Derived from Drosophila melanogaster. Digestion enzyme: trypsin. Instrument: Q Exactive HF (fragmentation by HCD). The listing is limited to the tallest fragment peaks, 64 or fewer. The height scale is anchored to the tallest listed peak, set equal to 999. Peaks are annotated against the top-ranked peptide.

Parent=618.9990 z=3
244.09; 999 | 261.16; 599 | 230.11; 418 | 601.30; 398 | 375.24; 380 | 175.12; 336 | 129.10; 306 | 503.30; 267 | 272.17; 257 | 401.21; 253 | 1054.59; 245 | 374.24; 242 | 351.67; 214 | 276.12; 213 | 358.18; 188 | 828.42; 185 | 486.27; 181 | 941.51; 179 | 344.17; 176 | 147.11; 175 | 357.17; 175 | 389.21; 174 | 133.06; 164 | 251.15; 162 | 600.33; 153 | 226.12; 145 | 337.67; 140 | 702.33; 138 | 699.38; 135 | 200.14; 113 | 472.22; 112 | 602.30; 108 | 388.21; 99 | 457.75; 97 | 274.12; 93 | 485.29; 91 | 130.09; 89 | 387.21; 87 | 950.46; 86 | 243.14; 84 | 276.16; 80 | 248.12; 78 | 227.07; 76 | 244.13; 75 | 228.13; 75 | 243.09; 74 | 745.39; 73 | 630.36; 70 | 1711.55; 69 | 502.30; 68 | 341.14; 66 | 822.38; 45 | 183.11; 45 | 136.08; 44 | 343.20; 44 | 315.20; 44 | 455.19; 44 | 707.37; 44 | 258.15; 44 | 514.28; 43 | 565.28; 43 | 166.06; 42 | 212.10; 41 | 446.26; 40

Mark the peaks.
175.12 → y1
251.15 → b2
272.17 → y2
351.67 → b6^2
357.17 → int. QVE
401.21 → b7^2
457.75 → b8^2
514.28 → b9^2
565.28 → b5
699.38 → y6
702.33 → b6
828.42 → y7
941.51 → y8
1054.59 → y9

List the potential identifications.
1. LHEGQHVLLEAQVEPR (0.99)

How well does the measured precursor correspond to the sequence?
Referenced to the computed m/z of 618.9989, the error is +0.2 ppm.

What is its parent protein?
Titin (sls, Q9I7U4), residues 2634 to 2649.

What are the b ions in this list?
b2, b5, b6, b7, b8 and b9.

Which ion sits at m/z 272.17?
m/z 272.17: y2, the last 2 residues (PR), charge 1+.